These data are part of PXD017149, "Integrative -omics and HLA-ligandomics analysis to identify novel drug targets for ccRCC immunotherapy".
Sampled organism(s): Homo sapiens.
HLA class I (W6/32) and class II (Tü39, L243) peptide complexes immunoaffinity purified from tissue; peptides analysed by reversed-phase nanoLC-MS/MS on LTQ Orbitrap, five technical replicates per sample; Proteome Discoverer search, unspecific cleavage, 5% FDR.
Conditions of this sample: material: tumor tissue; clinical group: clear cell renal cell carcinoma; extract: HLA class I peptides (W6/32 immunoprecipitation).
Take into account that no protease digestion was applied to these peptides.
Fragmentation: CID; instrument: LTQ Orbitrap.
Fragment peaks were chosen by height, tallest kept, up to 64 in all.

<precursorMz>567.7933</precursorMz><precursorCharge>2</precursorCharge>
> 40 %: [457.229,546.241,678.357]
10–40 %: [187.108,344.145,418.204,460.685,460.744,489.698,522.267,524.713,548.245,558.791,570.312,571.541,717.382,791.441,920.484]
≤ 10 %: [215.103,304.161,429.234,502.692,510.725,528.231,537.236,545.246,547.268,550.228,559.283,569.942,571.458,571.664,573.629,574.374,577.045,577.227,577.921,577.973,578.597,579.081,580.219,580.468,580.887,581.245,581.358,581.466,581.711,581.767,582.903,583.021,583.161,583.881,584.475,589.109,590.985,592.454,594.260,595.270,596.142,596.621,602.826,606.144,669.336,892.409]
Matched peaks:
304.161: y2
418.204: y3
678.357: y5
791.441: y6
920.484: y7
460.744: y7^2
215.103: b2
344.145: b3
457.229: b4
570.312: b5
717.382: b6
547.268: y4-18
548.245: y4-17
187.108: a2
429.234: a4
558.791: precursor-18^2
559.283: precursor-17^2
Proposed peptide: DVEIIFNER (almost certain)
Modified residues: none; Molecular formula: C50H79N13O17; Theoretical neutral mass: 1133.5717 Da; Precursor mass error: +0.3 ppm; Matched intensity: 52%; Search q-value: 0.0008; Order not fixed by the main ion series: D1-V2, E8-R9